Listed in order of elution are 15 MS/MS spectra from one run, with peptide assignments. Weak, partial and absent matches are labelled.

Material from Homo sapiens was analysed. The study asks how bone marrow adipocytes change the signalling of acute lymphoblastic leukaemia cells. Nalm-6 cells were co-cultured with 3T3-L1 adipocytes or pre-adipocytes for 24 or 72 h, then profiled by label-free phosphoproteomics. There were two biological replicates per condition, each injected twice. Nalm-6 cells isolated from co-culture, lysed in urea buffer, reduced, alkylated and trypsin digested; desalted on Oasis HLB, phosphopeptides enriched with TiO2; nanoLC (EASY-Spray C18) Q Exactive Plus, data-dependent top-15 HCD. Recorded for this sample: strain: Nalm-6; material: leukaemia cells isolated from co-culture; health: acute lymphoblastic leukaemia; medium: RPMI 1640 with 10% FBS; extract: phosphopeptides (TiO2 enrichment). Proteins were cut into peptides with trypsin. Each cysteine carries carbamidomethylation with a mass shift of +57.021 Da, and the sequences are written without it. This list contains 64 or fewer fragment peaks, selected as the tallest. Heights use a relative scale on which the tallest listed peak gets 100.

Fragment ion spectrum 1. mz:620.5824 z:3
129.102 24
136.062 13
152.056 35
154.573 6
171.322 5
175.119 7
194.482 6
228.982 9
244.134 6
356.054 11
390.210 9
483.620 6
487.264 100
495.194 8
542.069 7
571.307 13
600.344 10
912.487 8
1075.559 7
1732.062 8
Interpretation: GGGSCSGSAGGGGS[Phospho]GSLPSQR, 20%; or GGGSCSGSAGGGGSGS[Phospho]LPSQR, 10%; or GGGSCSGS[Phospho]AGGGGSGSLPSQR, 10%; or GGGS[Phospho]CSGSAGGGGSGSLPSQR, 10%
Peak labels, assuming the first: y1 (175.119), y4(2+) (244.134), y3 (390.210), y4 (487.264), y5 (600.344)

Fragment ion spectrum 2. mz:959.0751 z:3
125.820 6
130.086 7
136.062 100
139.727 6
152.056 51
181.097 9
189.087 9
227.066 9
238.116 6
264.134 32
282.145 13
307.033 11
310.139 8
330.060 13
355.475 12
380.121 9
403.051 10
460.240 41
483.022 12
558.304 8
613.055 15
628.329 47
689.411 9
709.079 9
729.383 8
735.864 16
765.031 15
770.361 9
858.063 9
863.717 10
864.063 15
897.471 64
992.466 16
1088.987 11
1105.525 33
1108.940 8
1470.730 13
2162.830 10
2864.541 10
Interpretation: TSPTT[Phospho]PEASATNS[Phospho]PCTSKPATPAPSEK, 35%; or TSPTT[Phospho]PEAS[Phospho]ATNSPCTSKPATPAPSEK, 15%; or TS[Phospho]PTTPEASATNS[Phospho]PCTSKPATPAPSEK, 10%; or TSPT[Phospho]TPEASATNS[Phospho]PCTSKPATPAPSEK, 10%
Peak labels, assuming the first: y1-17 (130.086), b2 (189.087), int(PTT[Phospho]) (380.121), y4 (460.240), y6 (628.329), y7 (729.383), y14(2+) (735.864), y9 (897.471), y20-98(2+) (992.466), y22-98(2+) (1105.525), y14 (1470.730)

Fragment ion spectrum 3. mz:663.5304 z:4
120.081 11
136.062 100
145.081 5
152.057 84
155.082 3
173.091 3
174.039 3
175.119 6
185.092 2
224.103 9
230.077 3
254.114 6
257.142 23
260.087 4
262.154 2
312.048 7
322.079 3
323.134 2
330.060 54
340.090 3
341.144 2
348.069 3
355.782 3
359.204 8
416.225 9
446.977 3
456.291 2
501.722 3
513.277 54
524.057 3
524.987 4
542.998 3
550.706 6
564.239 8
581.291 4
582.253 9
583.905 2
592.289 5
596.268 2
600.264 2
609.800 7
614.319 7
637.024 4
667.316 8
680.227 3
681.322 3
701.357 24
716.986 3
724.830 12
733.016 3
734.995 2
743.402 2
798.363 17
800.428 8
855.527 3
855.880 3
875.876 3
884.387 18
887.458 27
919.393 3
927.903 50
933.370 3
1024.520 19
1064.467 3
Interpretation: ATS[Phospho]PSSSVSGDFDDGHHSVSTPGPSR, 95%
Peak labels: Imm-F (120.081), b2-18 (155.082), b2 (173.091), y1 (175.119), int(PS) (185.092), y5(2+) (257.142), int(SGD) (260.087), y2 (262.154), b3-18 (322.079), b3 (340.090), y3 (359.204), y4 (416.225), y5 (513.277), y11(2+) (581.291), b7-98 (600.264), y12(2+) (609.800), y6 (614.319), y13(2+) (667.316), b7-18 (680.227), y7 (701.357), y14(2+) (724.830), y15(2+) (798.363), y8 (800.428), y16(2+) (855.880), y17-17(2+) (875.876), y17(2+) (884.387), y9 (887.458), y18-17(2+) (919.393), y18(2+) (927.903), y10 (1024.520), y21(2+) (1064.467)

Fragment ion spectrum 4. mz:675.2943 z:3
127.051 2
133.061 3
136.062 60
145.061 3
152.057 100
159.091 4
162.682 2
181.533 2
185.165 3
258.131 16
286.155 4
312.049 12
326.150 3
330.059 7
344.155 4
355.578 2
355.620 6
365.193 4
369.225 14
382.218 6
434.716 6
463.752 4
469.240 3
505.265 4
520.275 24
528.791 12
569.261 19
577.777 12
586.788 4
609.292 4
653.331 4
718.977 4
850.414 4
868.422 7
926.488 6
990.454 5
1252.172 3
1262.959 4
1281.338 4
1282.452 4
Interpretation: GSQAWVLSCS[Phospho]PSSQGQHK, 50%; or GSQAWVLS[Phospho]CSPSSQGQHK, 10%
Peak labels, assuming the first: b2-18 (127.051), b2 (145.061), Imm-W (159.091), b4-18 (326.150), b4 (344.155), y8(2+) (434.716), y8-18 (850.414), y8 (868.422)

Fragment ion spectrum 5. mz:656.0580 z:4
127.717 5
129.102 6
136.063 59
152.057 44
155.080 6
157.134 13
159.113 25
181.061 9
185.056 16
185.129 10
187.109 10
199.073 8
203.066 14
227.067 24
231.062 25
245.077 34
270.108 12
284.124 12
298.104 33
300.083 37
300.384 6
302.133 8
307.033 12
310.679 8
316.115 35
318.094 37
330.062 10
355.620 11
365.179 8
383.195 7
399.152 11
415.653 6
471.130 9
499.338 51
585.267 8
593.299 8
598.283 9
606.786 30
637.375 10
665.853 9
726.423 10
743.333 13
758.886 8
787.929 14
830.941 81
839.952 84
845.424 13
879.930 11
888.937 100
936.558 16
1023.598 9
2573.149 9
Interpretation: EDALDDSVSSSSVHASPLASS[Phospho]PVRK, 60%; or EDALDDSVSSSSVHASPLAS[Phospho]SPVRK, 20%
Peak labels, assuming the first: y1-18 (129.102), b2-18 (227.067), b2 (245.077), int(DSV-18) (284.124), b3-18 (298.104), int(DDS-18) (300.083), int(DSV) (302.133), b3 (316.115), int(DDS) (318.094), y4 (499.338), y7-98 (726.423), y17-98(2+) (839.952), y16(2+) (845.424), y17-18(2+) (879.930), y17(2+) (888.937), y9-98 (936.558), y10-98 (1023.598)

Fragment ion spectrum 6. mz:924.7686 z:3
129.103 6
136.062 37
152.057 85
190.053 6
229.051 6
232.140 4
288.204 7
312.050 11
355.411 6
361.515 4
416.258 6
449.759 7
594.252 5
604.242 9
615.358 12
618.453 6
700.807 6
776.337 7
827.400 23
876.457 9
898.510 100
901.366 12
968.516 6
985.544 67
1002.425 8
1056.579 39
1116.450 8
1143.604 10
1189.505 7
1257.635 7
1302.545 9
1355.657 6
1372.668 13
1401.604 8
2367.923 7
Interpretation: [Acetyl]-M[Oxidation]EERPAETNANVDNSASPSVAQLAGR, 99%
Peak labels: b1 (190.053), y2 (232.140), y4 (416.258), y9(2+) (449.759), b10(2+) (594.252), b4 (604.242), y6 (615.358), b12(2+) (700.807), y9 (898.510), b7 (901.366), y10-17 (968.516), y10 (985.544), b8 (1002.425), y11 (1056.579), b9 (1116.450), y12 (1143.604), y13 (1257.635), y14-17 (1355.657), y14 (1372.668)

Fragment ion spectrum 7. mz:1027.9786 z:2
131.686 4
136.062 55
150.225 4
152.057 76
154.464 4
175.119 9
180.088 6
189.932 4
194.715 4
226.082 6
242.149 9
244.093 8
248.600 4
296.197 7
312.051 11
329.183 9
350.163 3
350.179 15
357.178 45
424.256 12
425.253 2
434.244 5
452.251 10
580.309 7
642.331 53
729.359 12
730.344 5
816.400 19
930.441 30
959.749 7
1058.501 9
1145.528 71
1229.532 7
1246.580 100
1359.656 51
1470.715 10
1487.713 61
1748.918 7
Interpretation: SSS[Phospho]LIQLTSQNSSPNQQR, 50%; or S[Phospho]SSLIQLTSQNSSPNQQR, 35%; or SS[Phospho]SLIQLTSQNSSPNQQR, 10%
Peak labels, assuming the first: y1 (175.119), int(IQ) (242.149), b3-98 (244.093), b4-98 (357.178), y5 (642.331), y6 (729.359), y7 (816.400), y8 (930.441), y9 (1058.501), y10 (1145.528), y11-17 (1229.532), y11 (1246.580), y12 (1359.656), y13-17 (1470.715), y13 (1487.713)

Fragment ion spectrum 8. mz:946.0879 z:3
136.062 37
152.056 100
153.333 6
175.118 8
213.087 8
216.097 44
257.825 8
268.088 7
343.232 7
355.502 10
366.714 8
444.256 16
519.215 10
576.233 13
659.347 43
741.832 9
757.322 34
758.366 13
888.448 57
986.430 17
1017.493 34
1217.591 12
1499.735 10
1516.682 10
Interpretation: SQSSEGVSSLSSSPSNSLETQSQS[Phospho]LSR, 55%; or SQSSEGVSSLSSSPSNSLETQSQSLS[Phospho]R, 35%
Peak labels, assuming the first: y1 (175.118), b2 (216.097), y4-98 (444.256), y6-98 (659.347), y6 (757.322), y14-98(2+) (758.366), y8-98 (888.448), y8 (986.430), y9-98 (1017.493)

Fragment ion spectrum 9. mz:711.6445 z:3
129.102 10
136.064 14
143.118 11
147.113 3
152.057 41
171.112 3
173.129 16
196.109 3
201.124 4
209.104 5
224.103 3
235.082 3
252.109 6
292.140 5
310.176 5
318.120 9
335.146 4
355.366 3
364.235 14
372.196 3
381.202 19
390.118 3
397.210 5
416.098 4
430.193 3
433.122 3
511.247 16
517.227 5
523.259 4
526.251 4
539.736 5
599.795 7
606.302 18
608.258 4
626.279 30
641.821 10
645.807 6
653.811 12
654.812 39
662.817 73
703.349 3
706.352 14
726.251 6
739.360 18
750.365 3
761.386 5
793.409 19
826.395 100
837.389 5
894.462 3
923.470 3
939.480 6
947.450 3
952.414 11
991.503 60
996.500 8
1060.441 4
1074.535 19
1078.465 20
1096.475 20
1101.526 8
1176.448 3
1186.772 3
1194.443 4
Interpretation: IIHGSES[Phospho]MDSGISLDNSYK, 55%; or IIHGS[Phospho]ESMDSGISLDNSYK, 40%
Peak labels, assuming the first: y1-18 (129.102), y1 (147.113), y2 (310.176), b3 (364.235), y3 (397.210), int(SLDN) (430.193), y4 (511.247), y5 (626.279), b7-98 (706.352), y6 (739.360), y7 (826.395), b8-98 (837.389), y8 (939.480), b9-98 (952.414), y9 (996.500), b11-98 (1096.475), b11-18 (1176.448), b11 (1194.443)

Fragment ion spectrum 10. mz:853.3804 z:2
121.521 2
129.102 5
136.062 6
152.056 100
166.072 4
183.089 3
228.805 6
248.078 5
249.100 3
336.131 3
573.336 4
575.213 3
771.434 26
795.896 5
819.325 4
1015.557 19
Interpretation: [Gln->pyro-Glu]-QHSSTS[Phospho]PFPTSTPLR, 60%; or [Gln->pyro-Glu]-QHSS[Phospho]TSPFPTSTPLR, 20%; or [Gln->pyro-Glu]-QHSST[Phospho]SPFPTSTPLR, 5%
Peak labels, assuming the first: b2 (249.100), b3 (336.131), y5 (573.336), y7 (771.434), y9 (1015.557)

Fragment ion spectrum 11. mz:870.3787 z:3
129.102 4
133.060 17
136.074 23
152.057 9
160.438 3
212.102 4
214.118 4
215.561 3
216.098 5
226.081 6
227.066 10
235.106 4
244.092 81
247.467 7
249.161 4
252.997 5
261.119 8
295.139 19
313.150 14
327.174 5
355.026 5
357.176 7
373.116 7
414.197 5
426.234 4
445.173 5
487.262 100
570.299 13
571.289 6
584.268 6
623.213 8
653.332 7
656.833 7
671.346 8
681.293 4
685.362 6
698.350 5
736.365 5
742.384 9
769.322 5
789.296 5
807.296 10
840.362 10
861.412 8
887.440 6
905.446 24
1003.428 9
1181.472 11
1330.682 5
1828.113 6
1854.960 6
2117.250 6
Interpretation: DQLPDCYSTTPGGTLYATT[Phospho]PGGTR, 90%
Peak labels: Imm-Y (136.074), int(PGG) (212.102), a2 (216.098), b2-18 (226.081), b2-17 (227.066), int(YA) (235.106), b2 (244.092), int(TPGG) (313.150), b3 (357.176), int(PDC) (373.116), int(PGGTL) (426.234), y5 (487.262), y6-98 (570.299), int(PDCYS) (623.213), y7-98 (671.346), y8-98 (742.384), y7 (769.322), y8 (840.362), y9-98 (905.446), y9 (1003.428), b10 (1181.472), y14-98 (1330.682)

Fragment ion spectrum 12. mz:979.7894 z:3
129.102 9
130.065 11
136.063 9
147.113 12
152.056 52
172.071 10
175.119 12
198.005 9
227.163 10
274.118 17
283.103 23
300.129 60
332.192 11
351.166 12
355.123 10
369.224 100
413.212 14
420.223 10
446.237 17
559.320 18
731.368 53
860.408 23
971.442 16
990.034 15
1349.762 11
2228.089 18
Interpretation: NGQLSTINGVAEQDELS[Phospho]LQEGDLNGQK, 60%; or NGQLST[Phospho]INGVAEQDELSLQEGDLNGQK, 15%; or NGQLS[Phospho]TINGVAEQDELSLQEGDLNGQK, 10%
Peak labels, assuming the first: y1-18 (129.102), y1 (147.113), b2 (172.071), b3-17 (283.103), b3 (300.129), y3 (332.192), b4 (413.212), y4 (446.237), y5 (559.320), y7 (731.368), y8 (860.408), y9-17 (971.442)

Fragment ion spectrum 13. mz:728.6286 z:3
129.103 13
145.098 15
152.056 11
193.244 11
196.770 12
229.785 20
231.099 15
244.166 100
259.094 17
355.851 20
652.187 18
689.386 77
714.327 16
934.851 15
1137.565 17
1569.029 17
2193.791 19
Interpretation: EELMS[Phospho]S[Phospho]DLEETAGSTSIPK, 25%; or EELMS[Phospho]SDLEET[Phospho]AGSTSIPK, 15%; or EELMSS[Phospho]DLEET[Phospho]AGSTSIPK, 10%
Peak labels, assuming the first: y1-18 (129.103), a2 (231.099), y2 (244.166), b2 (259.094), y7 (689.386)

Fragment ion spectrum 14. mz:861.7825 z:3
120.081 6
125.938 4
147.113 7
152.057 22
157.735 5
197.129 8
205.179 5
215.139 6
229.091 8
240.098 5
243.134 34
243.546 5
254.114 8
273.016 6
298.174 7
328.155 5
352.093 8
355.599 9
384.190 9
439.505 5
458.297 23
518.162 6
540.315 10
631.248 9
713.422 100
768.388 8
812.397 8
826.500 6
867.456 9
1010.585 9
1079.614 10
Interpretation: IEIPVTPTGQSVPSS[Phospho]PSIPGTPTLK, 70%; or IEIPVTPTGQSVPS[Phospho]SPSIPGTPTLK, 5%; or IEIPVTPTGQS[Phospho]VPSSPSIPGTPTLK, 5%; or IEIPVT[Phospho]PTGQSVPSSPSIPGTPTLK, 5%
Peak labels, assuming the first: y1 (147.113), int(PV) (197.129), a2 (215.139), b2 (243.134), int(PVT) (298.174), int(PSS[Phospho]) (352.093), int(PTGQ) (384.190), y4 (458.297), y11-98(2+) (540.315), y7 (713.422), y8 (826.500), y10 (1010.585), y11-98 (1079.614)

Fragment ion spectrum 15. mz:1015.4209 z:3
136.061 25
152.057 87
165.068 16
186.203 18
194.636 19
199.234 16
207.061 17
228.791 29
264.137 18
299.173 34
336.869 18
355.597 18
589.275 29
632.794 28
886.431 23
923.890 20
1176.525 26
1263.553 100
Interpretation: GIQYIDLS[Phospho]SDS[Phospho]EDVVSPNCSNTVQEK, 10%; or GIQYIDLS[Phospho]S[Phospho]DSEDVVSPNCSNTVQEK, 10%; or GIQYIDLSS[Phospho]DS[Phospho]EDVVSPNCSNTVQEK, 10%; or GIQY[Phospho]IDLS[Phospho]SDSEDVVSPNCSNTVQEK, 5%
Peak labels, assuming the first: b3 (299.173), y10 (1176.525), y11 (1263.553)